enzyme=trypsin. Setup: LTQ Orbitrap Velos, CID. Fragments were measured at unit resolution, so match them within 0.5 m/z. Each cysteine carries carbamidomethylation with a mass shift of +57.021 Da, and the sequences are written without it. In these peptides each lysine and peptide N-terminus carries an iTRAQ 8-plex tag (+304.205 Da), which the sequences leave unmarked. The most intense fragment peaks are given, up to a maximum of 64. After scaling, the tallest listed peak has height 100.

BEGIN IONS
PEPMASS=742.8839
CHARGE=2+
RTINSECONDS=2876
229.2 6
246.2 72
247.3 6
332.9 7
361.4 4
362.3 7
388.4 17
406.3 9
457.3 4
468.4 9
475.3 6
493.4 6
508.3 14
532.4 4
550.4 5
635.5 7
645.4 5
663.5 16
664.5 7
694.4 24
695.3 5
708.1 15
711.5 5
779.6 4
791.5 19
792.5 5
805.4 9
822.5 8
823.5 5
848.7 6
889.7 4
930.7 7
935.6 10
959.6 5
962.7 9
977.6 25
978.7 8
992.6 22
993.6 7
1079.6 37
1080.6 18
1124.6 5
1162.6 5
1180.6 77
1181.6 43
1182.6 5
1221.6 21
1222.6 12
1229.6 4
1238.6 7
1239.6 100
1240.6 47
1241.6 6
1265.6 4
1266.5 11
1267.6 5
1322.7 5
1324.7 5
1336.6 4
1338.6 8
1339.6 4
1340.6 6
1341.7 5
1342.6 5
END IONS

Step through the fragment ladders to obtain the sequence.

The precursor ion (m/z 742.8839, charge 2+) has a neutral mass of 1483.753 Da.

Here is the y series, read from the C-terminus and starting from water plus a proton (19.018):
y2 246.2: +227.2 = possibly A + R, or L/I + N, or Q + V
y3 361.4: +115.2 = D
y4 508.3: +146.9 = F
y(n) 694.4: +186.1 = possibly W, or A + D, or E + G, or S + V
y(n) 822.5: +128.1 = Q
y(n) 935.6: +113.1 = L/I
y(n) 992.6: +57.0 = G
y(n) 1079.6: +87.0 = S
Going from the last y ion to the whole peptide (MH+): 405.2 = T with the terminal +304.21

b series | from N-terminus | start H+ (1.007):
b1 406.3: +405.3 = T with the terminal +304.21
b2 493.4: +87.1 = S
b3 550.4: +57.0 = G
b4 663.5: +113.1 = L/I
b5 791.5: +128.0 = Q
b6 848.7: +57.2 = G
b7 977.6: +128.9 = E
b8 1124.6: +147.0 = F
b9 1239.6: +115.0 = D
Whole peptide (MH+, less water) minus the last b ion: 227.1 = possibly A + R, or L/I + N, or Q + V

These singly charged ions give only part of the sequence: TSGLQGEFD[gap 227.2]. Mass does not tell L from I, so L stands for either.

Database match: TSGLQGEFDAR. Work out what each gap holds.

- AR: calculated 227.138, observed 227.2
Its calculated mass is 1483.757 Da, and the precursor gives 1483.753.

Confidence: 0.99
Marked peaks:
- 246.2: y2
- 361.4: y3
- 508.3: y4
- 694.4: y6
- 822.5: y7
- 935.6: y8
- 468.4: y8(2+)
- 992.6: y9
- 1079.6: y10
- 406.3: b1
- 493.4: b2
- 550.4: b3
- 663.5: b4
- 791.5: b5
- 848.7: b6
- 977.6: b7
- 1124.6: b8
- 1239.6: b9
- 229.2: y2-NH3
- 805.4: y7-NH3
- 475.3: b2-H2O
- 532.4: b3-H2O
- 645.4: b4-H2O
- 959.6: b7-H2O
- 1221.6: b9-H2O
- 635.5: a4
- 664.5: b4 iso1
- 695.3: y6 iso1
- 792.5: b5 iso1
- 823.5: y7 iso1
- 978.7: b7 iso1
- 993.6: y9 iso1
- 1080.6: y10 iso1
- 1240.6: b9 iso1